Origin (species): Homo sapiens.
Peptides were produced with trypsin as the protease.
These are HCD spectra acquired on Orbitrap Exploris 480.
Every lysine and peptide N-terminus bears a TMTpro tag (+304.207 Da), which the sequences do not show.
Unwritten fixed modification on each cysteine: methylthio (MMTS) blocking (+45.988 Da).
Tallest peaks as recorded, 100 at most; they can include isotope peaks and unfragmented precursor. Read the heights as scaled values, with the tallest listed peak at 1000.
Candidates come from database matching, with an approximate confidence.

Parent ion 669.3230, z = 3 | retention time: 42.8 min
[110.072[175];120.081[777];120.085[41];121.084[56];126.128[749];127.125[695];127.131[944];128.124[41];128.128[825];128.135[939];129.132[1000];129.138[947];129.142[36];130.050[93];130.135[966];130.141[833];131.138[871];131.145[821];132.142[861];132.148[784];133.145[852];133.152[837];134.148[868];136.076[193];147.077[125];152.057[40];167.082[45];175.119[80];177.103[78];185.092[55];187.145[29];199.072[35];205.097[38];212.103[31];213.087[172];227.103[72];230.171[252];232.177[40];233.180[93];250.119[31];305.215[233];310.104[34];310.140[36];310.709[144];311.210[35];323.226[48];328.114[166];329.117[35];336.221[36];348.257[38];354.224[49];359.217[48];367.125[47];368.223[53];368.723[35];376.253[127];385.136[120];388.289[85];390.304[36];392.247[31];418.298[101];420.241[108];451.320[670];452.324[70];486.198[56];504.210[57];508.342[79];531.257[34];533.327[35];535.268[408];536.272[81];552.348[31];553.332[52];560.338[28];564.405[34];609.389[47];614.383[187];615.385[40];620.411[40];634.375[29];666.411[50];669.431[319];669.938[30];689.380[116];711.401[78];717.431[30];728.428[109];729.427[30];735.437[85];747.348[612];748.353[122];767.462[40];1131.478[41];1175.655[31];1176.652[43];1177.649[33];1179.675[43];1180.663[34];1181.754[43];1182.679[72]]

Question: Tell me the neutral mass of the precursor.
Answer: 2004.947 Da, which is the difference m/z − 1.00728 multiplied by 3.

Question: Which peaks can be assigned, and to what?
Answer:
120.08  Imm-F
121.08  Imm-F 13C
126.13  tag reporter
127.13  tag reporter
127.13  tag reporter
128.12  tag reporter
128.13  tag reporter
128.14  tag reporter
129.13  tag reporter
129.14  tag reporter
129.14  tag reporter
130.14  tag reporter
130.14  tag reporter
131.14  tag reporter
131.15  tag reporter
132.14  tag reporter
132.15  tag reporter
133.15  tag reporter
133.15  tag reporter
134.15  tag reporter
136.08  Imm-Y
177.10  int. GF-CO
185.09  int. DP-CO
205.10  int. GF
213.09  int. DP
305.22  whole tag
310.14  int. PDP
328.11  int. DPD
329.12  int. DPD 13C
385.14  int. PDDG
392.25  a1
420.24  b1
451.32  y1
452.32  y1 13C
535.27  b2
536.27  b2 13C
614.38  y2
615.39  y2 13C
711.40  y3-NH3
728.43  y3
729.43  y3 13C
747.35  b4
748.35  b4 13C
1131.48  b8

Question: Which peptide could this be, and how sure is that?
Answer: DDPDPDDGFNYK (99%)

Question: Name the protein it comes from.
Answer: Calumenin (CALU, O43852), residues 139 to 150.

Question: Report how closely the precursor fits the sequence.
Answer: -4.5 ppm, based on a calculated m/z of 669.3260.

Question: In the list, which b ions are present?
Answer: b1, b2, b4 and b8.